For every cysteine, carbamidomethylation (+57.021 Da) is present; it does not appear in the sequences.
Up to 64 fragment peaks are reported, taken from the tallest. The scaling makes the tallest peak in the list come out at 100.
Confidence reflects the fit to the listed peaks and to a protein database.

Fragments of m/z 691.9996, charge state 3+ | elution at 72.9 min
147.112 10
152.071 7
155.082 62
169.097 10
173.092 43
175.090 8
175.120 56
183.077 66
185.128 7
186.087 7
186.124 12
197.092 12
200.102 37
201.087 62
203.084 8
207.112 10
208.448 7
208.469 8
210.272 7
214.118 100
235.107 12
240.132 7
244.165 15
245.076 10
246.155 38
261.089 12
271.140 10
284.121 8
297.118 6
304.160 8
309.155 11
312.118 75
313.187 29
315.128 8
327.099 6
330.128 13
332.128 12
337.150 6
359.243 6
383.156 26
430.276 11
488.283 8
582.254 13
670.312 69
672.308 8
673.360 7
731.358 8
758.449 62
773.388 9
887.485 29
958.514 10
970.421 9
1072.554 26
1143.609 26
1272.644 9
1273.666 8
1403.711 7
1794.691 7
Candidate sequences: {"EAEAQAAMEANAEGSLTRPK": 0.99}
Mods: none
Chemical formula: C84H140N26O33S
Calculated monoisotopic mass: 2072.9797 Da
Precursor mass error: -1.3 ppm
Cleavages seen: 12 of 19
Source protein: Complexin-1 (CPLX1, A0A674GUS1)
Position in protein: 109-128
Observed mass: 2072.977 Da
Order taken from the database: E1-A2, A4-Q5, G14-R18
Fragment annotation: 147.112 y1, 244.165 y2, 758.449 y7, 887.485 y8, 958.514 y9, 1072.554 y10, 1143.609 y11, 1272.644 y12, 1403.711 y13, 773.388 y15²⁺, 201.087 b2, 330.128 b3, 183.077 b2-H2O, 312.118 b3-H2O, 383.156 b4-H2O, 582.254 b6-H2O, 173.092 a2, 175.090 int. AM-CO, 186.087 int. AN, 200.102 int. AQ, 203.084 int. AM, 261.089 int. ME, 271.140 int. AQA, 297.118 int. EAN-H2O, 315.128 int. EAN, 332.128 int. AME

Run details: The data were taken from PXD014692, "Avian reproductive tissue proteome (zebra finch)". The analysed material came from Taeniopygia guttata. Sample details: run type: fraction series; extract: RIPA buffer protein extract, SDS-PAGE in-gel tryptic digest. Digested with trypsin. Spectra were recorded on Q Exactive using HCD fragmentation.